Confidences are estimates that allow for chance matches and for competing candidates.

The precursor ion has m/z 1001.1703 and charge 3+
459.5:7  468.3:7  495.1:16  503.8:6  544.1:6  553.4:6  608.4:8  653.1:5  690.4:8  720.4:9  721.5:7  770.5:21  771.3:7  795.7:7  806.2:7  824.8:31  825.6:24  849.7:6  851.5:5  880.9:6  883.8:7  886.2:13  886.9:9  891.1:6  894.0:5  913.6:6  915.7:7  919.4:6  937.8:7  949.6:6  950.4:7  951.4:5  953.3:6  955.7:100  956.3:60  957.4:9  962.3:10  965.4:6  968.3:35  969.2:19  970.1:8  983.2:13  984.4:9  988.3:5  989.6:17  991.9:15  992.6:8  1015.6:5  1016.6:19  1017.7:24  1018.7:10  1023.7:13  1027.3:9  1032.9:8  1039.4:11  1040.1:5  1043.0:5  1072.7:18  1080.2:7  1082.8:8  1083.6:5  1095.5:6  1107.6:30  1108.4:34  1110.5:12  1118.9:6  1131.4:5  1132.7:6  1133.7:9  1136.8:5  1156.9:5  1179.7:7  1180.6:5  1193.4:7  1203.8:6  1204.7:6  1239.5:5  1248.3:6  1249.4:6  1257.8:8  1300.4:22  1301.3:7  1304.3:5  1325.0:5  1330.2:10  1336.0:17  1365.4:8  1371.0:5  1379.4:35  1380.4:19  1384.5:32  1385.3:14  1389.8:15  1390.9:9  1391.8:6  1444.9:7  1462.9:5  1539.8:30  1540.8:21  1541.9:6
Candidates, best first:
1. HPPAPPPAVAAVAGASAPANFSPHVIC(+57.02)NGAR	99%
Elemental formula: C133H205N41O37S
Error: -8.3 ppm
Explained intensity: 26%
Marked peaks:
653.1 → b15²⁺
690.4 → y6
770.5 → y14²⁺ or y24³⁺
955.7 → y30³⁺
1023.7 → y9
1107.6 → b24²⁺
1110.5 → y10
1300.4 → y27²⁺
1336.0 → y28²⁺
1384.5 → y29²⁺
1462.9 → b17
1539.8 → y14
1540.8 → y14 iso1

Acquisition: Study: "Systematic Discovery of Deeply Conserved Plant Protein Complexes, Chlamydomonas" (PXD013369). Sampled organism(s): Chlamydomonas reinhardtii. Sample conditions: run type: fraction series; strain: UTEX 2337 (cell wall-less); material: whole cells; extract: nuclear extract (CelLytic PN kit); method: size exclusion fractionation (BioSep-SEC-s4000), Orbitrap Fusion; fraction: 34. Digest: trypsin. Fragment masses are of low resolution, good to about 0.5 m/z.